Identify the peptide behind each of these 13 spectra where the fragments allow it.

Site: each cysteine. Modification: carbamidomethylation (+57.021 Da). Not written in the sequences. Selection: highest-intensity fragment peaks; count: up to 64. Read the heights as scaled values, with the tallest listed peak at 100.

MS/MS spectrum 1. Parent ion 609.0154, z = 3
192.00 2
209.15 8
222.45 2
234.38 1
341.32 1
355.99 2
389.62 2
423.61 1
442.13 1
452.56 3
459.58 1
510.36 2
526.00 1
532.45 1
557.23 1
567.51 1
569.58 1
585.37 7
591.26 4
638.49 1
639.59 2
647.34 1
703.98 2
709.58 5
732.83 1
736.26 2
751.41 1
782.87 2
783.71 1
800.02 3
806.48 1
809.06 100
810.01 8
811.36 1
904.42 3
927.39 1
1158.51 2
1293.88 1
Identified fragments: {"y6": 709.58, "y12++": 703.98, "y14++ +PL": 809.06, "y15+++ +H": 585.37, "b2 +AH": 209.15, "b8": 904.42, "y14-H2O++": 800.02}
Sequences that fit:
  AHPLLQDELVHLLQAK, probability 90%

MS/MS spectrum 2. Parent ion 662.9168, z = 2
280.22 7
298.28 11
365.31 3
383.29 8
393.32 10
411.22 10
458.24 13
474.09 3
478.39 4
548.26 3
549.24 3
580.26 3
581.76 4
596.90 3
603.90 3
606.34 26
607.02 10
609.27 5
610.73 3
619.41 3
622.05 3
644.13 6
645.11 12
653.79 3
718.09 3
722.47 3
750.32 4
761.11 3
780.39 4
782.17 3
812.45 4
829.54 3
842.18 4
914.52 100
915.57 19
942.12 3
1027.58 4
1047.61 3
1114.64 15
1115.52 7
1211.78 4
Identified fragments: {"y8": 914.52, "y8++": 458.24, "y9 +I": 1027.58, "y10 +S": 1114.64, "y11 +P": 1211.78, "y11++": 606.34, "b3 +LPS": 298.28, "b4 +I": 411.22, "b3-H2O": 280.22, "b4-H2O": 393.32, "b8-H2O": 829.54, "b10-H2O": 1047.61, "a4": 383.29, "y8 13C": 915.57, "y10 13C": 1115.52}
Sequences that fit:
  LPSIPLILSMLK, probability 90%

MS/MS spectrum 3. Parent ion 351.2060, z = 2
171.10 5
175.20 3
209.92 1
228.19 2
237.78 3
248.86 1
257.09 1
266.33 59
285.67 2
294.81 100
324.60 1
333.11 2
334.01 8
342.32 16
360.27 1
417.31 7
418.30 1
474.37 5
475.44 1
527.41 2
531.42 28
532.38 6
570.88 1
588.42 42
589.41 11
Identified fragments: {"y1 +R": 175.20, "y3 +GK": 360.27, "y4 +G": 417.31, "y5 +G": 474.37, "y5++": 237.78, "y6 +G": 531.42, "y6++": 266.33, "y7 +G": 588.42, "y7++": 294.81, "b2 +LG": 171.10, "b3 +G": 228.19, "b7": 527.41, "y4 13C": 418.30, "y5 13C": 475.44, "y6 13C": 532.38, "y7 13C": 589.41}
Sequences that fit:
  LGGGGGKR, probability 45%
  IGGGGGKR, probability 45%
Leucine and isoleucine cannot be told apart here.

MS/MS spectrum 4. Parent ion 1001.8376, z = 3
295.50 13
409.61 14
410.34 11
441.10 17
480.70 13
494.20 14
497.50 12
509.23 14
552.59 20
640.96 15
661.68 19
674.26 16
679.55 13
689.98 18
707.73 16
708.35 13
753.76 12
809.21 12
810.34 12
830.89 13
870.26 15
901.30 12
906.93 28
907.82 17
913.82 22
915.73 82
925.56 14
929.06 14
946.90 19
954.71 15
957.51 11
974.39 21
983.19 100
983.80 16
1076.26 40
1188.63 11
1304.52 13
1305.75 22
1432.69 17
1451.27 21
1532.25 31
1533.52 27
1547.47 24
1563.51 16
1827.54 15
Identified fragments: no assignments
Sequences that fit: no reliable match

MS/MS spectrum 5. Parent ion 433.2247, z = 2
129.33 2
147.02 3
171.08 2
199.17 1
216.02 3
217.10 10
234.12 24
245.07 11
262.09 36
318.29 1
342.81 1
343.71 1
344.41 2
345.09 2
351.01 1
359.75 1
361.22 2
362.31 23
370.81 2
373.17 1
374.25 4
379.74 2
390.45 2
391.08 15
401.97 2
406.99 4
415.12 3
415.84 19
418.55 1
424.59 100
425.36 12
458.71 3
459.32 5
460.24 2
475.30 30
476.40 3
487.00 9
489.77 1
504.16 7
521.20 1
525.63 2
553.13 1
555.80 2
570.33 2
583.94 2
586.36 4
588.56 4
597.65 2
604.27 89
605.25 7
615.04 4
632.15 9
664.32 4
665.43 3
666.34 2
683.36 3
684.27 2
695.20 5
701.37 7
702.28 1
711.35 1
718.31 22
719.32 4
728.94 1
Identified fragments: {"y1 +K": 147.02, "y3 +QS": 362.31, "y4 +L": 475.30, "y5 +E": 604.27, "y6 +N": 718.31, "b2 +FN": 262.09, "b3 +E": 391.08, "b4 +L": 504.16, "b5 +Q": 632.15, "b6 +S": 719.32, "y2-H2O": 216.02, "y2-NH3": 217.10, "y5-H2O": 586.36, "b2-NH3": 245.07, "y2 or a2": 234.12, "precursor-H2O++": 424.59, "y4 13C": 476.40, "y5 13C": 605.25}
Sequences that fit:
  FNELQSK, probability 98%

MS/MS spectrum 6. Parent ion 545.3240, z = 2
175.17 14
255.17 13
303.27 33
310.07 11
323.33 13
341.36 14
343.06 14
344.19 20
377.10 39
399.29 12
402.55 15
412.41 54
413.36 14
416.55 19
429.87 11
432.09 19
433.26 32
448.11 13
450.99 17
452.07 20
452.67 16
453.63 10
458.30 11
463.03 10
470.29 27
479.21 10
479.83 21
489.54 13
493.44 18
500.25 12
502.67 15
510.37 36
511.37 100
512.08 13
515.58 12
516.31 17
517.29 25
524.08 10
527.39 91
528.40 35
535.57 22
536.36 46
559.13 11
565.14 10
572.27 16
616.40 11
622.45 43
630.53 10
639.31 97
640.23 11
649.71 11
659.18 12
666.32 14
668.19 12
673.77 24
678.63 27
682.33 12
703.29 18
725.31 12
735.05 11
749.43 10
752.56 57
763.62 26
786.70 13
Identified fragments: {"y3 +GHK": 341.36, "y4 +A": 412.41, "y5 +V": 511.37, "y6 +Q": 639.31, "y7 +L": 752.56, "y7++": 377.10, "b6": 678.63, "b7 +A": 749.43, "y3-H2O": 323.33, "y8++ or b4-H2O": 433.26, "precursor-H2O++": 536.36, "y4 13C": 413.36, "y6 13C": 640.23}
Sequences that fit:
  (-17.03)-QLLLQVAGHK, probability 85%

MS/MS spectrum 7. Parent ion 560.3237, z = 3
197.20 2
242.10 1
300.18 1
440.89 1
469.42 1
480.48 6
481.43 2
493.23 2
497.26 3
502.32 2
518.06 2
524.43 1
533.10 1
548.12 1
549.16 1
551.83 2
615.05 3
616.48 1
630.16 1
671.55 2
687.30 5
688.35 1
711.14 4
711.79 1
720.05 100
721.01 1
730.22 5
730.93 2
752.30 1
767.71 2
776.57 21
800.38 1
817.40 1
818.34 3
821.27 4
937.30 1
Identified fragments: no assignments
Sequences that fit: unassigned

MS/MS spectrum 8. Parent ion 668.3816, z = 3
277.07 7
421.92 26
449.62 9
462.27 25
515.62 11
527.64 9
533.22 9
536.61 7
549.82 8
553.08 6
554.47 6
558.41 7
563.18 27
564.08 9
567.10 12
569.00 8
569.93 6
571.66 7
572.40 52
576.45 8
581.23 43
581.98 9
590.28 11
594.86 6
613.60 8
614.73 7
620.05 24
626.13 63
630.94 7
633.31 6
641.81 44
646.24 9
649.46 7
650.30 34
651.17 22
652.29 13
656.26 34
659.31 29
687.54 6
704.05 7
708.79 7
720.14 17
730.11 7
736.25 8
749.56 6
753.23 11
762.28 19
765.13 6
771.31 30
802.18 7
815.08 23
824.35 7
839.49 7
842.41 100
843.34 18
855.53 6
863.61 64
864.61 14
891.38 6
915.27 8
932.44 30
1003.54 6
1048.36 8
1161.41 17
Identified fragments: {"y4": 462.27, "y5 +A": 533.22, "y6 +I": 646.24, "y8 +PV": 842.41, "y8++": 421.92, "b5": 633.31, "b10": 1048.36, "b11 +L": 1161.41, "b11++": 581.23, "b14++ +PVI": 736.25, "b15++ +A": 771.31, "b16++ +S": 815.08, "b18++ +VT": 915.27, "y8-H2O": 824.35, "b11-H2O++": 572.40, "b17-H2O++": 855.53, "y8 13C": 843.34}
Sequences that fit:
  IRFESTVGASLPVIASVTR, probability 95%

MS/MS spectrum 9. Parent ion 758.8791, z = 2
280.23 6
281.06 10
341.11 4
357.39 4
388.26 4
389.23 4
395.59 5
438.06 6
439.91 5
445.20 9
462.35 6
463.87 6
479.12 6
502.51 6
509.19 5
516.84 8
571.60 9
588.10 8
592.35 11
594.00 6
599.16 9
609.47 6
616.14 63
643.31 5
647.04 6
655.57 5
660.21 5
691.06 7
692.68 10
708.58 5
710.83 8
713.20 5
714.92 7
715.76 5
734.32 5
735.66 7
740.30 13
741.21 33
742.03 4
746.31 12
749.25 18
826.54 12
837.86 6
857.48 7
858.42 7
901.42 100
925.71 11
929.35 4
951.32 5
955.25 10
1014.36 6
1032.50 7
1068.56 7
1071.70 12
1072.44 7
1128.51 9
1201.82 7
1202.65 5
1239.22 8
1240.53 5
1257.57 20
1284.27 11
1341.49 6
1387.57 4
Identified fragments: no assignments
Sequences that fit: unknown

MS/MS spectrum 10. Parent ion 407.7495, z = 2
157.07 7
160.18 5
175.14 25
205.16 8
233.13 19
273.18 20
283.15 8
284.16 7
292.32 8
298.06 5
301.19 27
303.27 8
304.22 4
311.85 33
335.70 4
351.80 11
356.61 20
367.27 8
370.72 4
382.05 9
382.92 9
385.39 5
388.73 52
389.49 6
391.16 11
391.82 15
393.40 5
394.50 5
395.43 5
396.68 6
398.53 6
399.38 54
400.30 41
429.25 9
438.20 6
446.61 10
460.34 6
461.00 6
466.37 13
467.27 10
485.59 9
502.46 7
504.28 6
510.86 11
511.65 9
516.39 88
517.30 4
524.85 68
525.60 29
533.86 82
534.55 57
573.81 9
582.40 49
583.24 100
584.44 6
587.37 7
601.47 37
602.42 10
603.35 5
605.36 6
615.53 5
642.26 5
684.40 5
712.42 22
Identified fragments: no assignments
Sequences that fit: no peptide assigned

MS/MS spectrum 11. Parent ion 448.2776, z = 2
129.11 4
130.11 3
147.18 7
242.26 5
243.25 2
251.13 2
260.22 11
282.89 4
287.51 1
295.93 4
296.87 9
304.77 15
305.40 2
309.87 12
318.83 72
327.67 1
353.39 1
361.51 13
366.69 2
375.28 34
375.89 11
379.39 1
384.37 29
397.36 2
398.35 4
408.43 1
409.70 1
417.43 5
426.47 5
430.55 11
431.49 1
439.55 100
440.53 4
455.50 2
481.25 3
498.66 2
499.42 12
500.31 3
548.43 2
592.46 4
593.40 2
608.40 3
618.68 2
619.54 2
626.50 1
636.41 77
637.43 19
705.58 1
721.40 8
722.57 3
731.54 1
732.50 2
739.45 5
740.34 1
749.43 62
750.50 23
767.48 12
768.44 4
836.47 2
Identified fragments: {"y1 +K": 147.18, "y2 +L": 260.22, "y7": 739.45, "b4": 398.35, "b5 +T": 499.42, "b6 +H": 636.41, "b6++": 318.83, "b7 +L": 749.43, "b7++": 375.28, "y6-H2O++": 304.77, "b6-H2O++": 309.87, "y7-H2O or a7": 721.40, "precursor-H2O++": 439.55, "b5 13C": 500.31, "b6 13C": 637.43, "y7 13C": 740.34, "b7 13C": 750.50}
Sequences that fit:
  RLGATHLK, probability 95%

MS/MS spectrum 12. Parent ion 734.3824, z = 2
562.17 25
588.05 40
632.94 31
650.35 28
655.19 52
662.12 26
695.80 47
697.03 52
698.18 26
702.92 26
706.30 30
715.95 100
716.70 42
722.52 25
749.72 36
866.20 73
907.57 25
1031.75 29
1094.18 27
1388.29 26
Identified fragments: no assignments
Sequences that fit: no peptide assigned

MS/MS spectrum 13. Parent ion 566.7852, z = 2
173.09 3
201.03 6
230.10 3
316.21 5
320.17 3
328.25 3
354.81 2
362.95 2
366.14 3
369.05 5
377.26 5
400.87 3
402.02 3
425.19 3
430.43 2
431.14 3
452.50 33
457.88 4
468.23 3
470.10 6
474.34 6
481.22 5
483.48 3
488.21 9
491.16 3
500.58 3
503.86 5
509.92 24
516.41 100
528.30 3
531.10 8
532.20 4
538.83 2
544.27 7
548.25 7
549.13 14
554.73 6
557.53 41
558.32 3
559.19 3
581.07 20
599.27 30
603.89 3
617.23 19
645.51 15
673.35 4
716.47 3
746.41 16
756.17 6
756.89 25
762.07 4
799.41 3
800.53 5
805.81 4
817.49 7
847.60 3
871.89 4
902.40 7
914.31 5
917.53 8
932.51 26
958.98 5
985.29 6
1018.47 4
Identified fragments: {"y4": 516.41, "y5 +E": 645.51, "y6 +T": 746.41, "y7 +A": 817.49, "y8 +D": 932.51, "b2 +SI": 201.03, "b3 +D": 316.21, "b5 +AT": 488.21, "b6 +E": 617.23, "y7-H2O": 799.41, "y7-NH3": 800.53, "b6-H2O": 599.27, "a2": 173.09, "precursor-H2O++": 557.53}
Sequences that fit:
  SIDATEPPFR, probability 95%

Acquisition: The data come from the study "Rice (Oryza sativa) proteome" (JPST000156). The sample under study is from Oryza sativa. Cleavage enzyme: trypsin. Instrument for these spectra: LTQ Orbitrap. Fragments were measured at unit resolution, so match them within 0.5 m/z.